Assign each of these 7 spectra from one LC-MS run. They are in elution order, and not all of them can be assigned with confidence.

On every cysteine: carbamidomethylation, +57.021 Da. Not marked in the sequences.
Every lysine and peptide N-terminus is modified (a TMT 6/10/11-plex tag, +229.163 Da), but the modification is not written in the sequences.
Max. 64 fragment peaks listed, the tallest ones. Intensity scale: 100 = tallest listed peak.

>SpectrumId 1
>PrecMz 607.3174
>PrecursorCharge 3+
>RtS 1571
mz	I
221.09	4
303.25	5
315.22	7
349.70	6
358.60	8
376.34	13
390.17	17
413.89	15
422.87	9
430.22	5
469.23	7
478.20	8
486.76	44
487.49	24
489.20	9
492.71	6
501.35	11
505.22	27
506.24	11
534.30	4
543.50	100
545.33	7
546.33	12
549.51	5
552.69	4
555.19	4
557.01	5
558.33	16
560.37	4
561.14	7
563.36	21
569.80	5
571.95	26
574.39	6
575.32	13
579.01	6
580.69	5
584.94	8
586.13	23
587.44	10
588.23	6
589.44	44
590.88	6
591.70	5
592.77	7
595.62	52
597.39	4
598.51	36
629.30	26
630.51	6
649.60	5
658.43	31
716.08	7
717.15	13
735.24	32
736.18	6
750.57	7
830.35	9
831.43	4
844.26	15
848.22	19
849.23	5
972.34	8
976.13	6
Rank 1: TVAQSQQLETN[Deamidated]SQR
Assignment confidence: fairly high, 90%
Chemical formula: C71[13C]4H127N22[15N]O29
Theoretical neutral mass: 1818.9275 Da
Share of listed intensity explained: 47%
Fragment matches:
b(8)++	543.50
b(7)++	486.76
y(6)+	735.24
b(10)++	658.43
y(4)+	505.22
b(4)+	629.30
y(7)+	848.22
y(3)+	390.17
b(6)+	844.26
y(6)-H2O+	717.15
y(4)+ iso1	506.24
b(3)+	501.35
y(10)-H2O++	587.44
b(6)++	422.87
y(8)++	489.20
y(7)-H2O+	830.35
b(7)+	972.34
y(6)+ iso1	736.18
b(2)+	430.22
y(7)+ iso1	849.23
y(7)-H2O+ iso1	831.43
y(9)++	552.69

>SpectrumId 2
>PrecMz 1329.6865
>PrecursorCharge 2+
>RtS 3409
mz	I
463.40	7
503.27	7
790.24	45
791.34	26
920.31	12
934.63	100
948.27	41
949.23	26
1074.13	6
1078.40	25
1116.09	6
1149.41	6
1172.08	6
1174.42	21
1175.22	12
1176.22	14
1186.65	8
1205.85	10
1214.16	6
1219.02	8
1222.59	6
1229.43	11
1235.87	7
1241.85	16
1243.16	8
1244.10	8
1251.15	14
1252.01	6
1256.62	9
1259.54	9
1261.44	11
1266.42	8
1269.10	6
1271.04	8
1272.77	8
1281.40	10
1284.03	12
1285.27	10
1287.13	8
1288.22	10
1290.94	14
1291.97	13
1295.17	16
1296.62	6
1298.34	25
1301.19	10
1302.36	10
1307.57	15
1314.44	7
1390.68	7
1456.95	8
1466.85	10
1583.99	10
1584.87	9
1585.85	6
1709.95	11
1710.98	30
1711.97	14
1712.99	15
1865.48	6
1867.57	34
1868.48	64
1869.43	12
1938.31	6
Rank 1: SGEATDGARPQALPEPMQESK with an M+1 precursor
Assignment confidence: medium, 75%
Fragment matches:
y(15)++	934.63
b(6)+	790.24
y(6)+	948.27
y(15)+	1867.57
b(6)+ iso1	791.34
y(6)+ iso1	949.23
y(18)++	1078.40
y(8)+	1174.42
y(8)+ iso1	1175.22
b(15)+	1709.95
b(11)-H2O+	1281.40
y(2)+	463.40
b(3)+	503.27

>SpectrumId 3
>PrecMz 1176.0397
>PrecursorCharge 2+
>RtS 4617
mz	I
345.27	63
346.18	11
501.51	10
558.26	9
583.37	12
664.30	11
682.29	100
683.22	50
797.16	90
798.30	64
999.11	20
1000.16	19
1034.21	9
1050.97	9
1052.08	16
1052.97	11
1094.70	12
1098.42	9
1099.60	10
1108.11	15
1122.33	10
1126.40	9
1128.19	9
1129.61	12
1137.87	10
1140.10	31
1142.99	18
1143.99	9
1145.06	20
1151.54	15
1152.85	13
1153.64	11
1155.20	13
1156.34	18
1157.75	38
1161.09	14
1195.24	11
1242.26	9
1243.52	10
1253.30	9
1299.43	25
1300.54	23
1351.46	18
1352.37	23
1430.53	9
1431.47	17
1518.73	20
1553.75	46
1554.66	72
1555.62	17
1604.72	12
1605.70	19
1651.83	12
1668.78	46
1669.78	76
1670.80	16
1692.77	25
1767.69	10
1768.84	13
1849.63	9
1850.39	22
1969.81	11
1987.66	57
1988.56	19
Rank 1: N[Deamidated]GVGTSSSMGSGVSDDVFSSSR with an M+1 precursor
Assignment confidence: fairly high, 90%
Chemical formula: C91[13C]4H153N26[15N]O40S
Theoretical neutral mass: 2349.0593 Da
Share of listed intensity explained: 42%
Fragment matches:
y(6)+	682.29
y(7)+	797.16
b(1)+	345.27
y(6)+ iso1	683.22
b(15)+	1553.75
b(16)+	1668.78
y(13)+	1299.43
y(13)+ iso1	1300.54
y(9)+	999.11
b(13)+	1351.46
y(11)+	1155.20
b(17)+ iso1	1768.84
y(5)+	583.37
y(16)+	1604.72
b(11)+	1195.24
y(6)-H2O+	664.30
b(17)+	1767.69
y(10)+	1098.42
b(4)+	558.26
y(19)+	1849.63
b(9)-NH3+	1034.21
y(14)+	1430.53
y(12)+	1242.26

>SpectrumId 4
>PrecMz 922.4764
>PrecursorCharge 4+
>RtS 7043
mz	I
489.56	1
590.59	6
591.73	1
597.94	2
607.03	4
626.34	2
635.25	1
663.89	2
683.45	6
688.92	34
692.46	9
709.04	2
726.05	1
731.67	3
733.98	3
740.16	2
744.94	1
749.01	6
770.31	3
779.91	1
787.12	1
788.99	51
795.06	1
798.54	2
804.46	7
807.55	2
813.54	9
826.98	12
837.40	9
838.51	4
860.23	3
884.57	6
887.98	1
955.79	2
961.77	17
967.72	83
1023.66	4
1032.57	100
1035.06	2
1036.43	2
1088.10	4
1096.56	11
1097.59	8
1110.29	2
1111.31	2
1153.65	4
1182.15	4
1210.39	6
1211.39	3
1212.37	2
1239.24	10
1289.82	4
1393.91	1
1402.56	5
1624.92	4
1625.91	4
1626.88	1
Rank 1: TASTPTPPQTGGGLEPQANGETPQ[Deamidated]VAVIVRPDDR
Assignment confidence: very low, 35%
Fragment matches:
y(15)++	826.98
y(20)++	1096.56
y(12)++	683.45
b(15)+ iso1	1625.91
b(15)+	1624.92
b(6)-H2O+	770.31
y(20)+++	731.67
y(13)++	733.98
y(14)++	798.54

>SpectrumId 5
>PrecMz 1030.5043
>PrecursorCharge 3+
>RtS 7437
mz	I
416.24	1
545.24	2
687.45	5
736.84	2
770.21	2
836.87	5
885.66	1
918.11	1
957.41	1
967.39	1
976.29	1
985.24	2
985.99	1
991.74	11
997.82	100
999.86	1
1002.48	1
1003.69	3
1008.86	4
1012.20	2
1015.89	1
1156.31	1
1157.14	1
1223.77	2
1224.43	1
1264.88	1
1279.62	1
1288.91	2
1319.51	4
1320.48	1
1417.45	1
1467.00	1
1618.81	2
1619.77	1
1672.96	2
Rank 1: ADEPQWSLYPSDS[Phospho]QVSEEVKTR
Assignment confidence: low, 55%
Not ruled out: ADEPQWSLYPSDSQVS[Phospho]EEVKTR (very low, 20%); ADEPQWSLYPSDSQVSEEVKT[Phospho]R (very low, 10%)
Fragment matches, taking the likeliest candidate:
precursor-H3PO4+++	997.82
y(10)-H3PO4++	687.45
y(13)-H3PO4++	836.87
b(9)+	1319.51
b(12)+	1618.81
b(12)+ iso1	1619.77
b(9)+ iso1	1320.48

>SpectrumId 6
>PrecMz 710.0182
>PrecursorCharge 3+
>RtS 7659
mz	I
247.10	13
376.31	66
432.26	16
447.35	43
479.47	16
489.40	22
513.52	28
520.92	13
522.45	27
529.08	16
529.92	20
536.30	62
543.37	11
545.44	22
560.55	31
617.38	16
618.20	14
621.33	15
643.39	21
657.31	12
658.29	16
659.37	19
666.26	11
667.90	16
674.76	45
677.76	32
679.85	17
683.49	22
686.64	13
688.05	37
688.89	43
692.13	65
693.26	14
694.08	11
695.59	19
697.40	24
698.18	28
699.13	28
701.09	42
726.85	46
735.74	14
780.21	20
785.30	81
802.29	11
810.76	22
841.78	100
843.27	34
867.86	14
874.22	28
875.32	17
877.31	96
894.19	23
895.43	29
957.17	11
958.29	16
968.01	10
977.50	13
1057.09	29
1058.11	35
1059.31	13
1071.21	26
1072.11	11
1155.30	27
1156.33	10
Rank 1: LSLDGQNIYN[Deamidated]ACCTLR
Assignment confidence: low, 45%
Not ruled out: LSLDGQN[Deamidated]IYNACCTLR (very low, 15%)
Fragment matches, taking the likeliest candidate:
b(8)++	536.30
b(10)++	674.76
y(8)+	1058.11
b(6)+	843.27
y(10)++	643.39
y(8)++	529.92
y(6)+	780.21
b(4)+	658.29
b(9)++	617.38
y(12)++	735.74
b(15)++	977.50
b(3)+	543.37
b(7)+	957.17

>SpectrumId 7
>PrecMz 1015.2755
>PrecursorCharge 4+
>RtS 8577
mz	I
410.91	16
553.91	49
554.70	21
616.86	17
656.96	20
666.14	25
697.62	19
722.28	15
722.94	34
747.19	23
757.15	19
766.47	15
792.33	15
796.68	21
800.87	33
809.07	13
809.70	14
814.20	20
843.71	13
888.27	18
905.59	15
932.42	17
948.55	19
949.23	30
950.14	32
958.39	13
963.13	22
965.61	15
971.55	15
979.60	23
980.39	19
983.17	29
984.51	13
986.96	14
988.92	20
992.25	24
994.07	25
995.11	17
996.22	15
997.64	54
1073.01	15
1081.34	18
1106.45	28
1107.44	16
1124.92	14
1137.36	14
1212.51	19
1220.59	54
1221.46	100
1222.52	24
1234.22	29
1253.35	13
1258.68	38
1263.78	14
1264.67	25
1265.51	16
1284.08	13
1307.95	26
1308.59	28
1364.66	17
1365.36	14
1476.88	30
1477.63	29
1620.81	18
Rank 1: not identified

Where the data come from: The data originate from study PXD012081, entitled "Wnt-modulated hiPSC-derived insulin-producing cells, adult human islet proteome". The sample under study is from Homo sapiens. The sample: run type: fraction series; material: hiPSC-derived pancreatic endocrine cells and adult pancreatic islets (mixed in TMT pool); extract: basic pH reversed-phase peptide fraction. Proteins were proteolysed with trypsin. Instrument and fragmentation method: Orbitrap Fusion, CID. Fragments were measured at unit resolution, so match them within 0.5 m/z.